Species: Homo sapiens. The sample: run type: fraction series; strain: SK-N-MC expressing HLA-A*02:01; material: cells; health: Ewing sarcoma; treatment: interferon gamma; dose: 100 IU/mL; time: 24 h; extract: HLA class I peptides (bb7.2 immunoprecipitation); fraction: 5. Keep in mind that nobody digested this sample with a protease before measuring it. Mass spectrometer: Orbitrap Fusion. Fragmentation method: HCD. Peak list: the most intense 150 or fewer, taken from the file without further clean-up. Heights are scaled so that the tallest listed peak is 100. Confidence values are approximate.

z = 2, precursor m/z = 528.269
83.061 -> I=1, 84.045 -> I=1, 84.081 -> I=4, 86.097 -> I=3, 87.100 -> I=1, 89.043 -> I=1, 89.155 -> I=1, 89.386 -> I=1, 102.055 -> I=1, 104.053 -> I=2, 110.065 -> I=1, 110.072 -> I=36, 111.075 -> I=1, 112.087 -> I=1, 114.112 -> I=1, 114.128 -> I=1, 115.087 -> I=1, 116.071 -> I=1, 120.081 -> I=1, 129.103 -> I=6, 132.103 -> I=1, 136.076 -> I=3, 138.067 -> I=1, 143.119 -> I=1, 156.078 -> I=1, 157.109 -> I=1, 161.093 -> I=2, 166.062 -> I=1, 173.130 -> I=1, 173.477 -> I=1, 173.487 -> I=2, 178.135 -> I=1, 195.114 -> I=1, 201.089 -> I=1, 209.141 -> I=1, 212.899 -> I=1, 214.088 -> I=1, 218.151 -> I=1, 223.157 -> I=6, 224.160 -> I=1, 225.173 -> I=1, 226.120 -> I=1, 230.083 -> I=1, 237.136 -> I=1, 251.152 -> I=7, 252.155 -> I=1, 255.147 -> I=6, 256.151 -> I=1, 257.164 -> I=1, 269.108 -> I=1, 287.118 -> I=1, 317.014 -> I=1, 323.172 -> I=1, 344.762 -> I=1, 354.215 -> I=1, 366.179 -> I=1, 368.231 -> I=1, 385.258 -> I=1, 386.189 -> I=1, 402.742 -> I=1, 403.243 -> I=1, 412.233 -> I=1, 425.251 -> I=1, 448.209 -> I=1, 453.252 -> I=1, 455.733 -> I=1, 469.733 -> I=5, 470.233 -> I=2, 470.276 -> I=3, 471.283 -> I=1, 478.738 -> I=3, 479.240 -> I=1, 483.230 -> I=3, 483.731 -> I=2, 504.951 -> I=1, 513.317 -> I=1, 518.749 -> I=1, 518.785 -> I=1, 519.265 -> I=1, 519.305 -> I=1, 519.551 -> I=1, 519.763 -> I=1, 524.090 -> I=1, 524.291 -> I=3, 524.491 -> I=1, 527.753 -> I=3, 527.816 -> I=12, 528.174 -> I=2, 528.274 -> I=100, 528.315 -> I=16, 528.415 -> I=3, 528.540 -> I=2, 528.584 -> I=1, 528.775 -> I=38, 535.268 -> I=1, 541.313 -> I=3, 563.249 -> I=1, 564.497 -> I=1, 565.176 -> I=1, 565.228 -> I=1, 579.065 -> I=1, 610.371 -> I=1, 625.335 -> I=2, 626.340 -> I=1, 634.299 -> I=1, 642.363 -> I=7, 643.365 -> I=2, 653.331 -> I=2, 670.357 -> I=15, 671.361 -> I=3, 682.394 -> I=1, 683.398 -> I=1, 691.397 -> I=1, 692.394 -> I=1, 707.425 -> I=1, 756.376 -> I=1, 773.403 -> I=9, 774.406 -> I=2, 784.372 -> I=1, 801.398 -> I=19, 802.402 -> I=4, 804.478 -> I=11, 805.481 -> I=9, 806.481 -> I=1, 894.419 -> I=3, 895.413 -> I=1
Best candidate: RLAEAEMHV - 99%
Molecular formula: C44H74N14O14S
Theoretical neutral mass: 1054.5230 Da
Cleavages seen: 5 of 8
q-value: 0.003
Source protein: ELKS/Rab6-interacting/CAST family member 1 (ERC1, Q8IUD2)
Position in protein: 335-343
Taxon: Homo sapiens
Precursor neutral mass: 1054.523 Da
Order not fixed by the main ion series: R1-E4
Annotated peaks:
255.147,y2 +HV
386.189,y3 +M
470.276,b4
541.313,b5 +A
670.357,b6 +E
801.398,b7 +M
469.733,b8^2 +H
237.136,y2-18
453.252,b4-17
524.291,b5-17
653.331,b6-17
784.372,b7-17
513.317,a5
642.363,a6
773.403,a7
519.265,p-18^2
528.274,p^2
201.089,AE internal
269.108,MH internal
84.045,E-18 immonium
86.097,L/I immonium
102.055,E immonium
104.053,M immonium
110.072,H immonium
112.087,R-17 immonium
87.100,L/I immonium iso1
111.075,H immonium iso1
256.151,y2 iso1
470.233,b8^2 iso1
471.283,b4 iso1
519.763,p-18^2 iso1
643.365,a6 iso1
671.361,b6 iso1
774.406,a7 iso1
802.402,b7 iso1